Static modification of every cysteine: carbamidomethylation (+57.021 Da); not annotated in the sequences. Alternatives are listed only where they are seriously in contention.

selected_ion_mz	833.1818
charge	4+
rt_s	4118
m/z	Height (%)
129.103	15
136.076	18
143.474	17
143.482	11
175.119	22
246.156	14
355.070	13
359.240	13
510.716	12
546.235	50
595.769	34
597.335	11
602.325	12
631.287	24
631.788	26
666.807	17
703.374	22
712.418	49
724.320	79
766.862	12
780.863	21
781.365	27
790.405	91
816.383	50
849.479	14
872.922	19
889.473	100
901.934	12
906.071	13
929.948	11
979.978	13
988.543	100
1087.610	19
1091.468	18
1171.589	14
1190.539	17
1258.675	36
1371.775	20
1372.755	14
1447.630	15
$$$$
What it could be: not identified
Measured neutral mass: 3328.698 Da

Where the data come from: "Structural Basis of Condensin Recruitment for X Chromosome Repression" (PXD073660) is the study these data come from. Taxon: Caenorhabditis elegans. Sample details: treatment: BS3 cross-linking; dose: 0.5 mM BS3; extract: in-gel trypsin digest of cross-linked bands. Cleaved with trypsin. The experiment used Orbitrap Ascend as its mass spectrometer.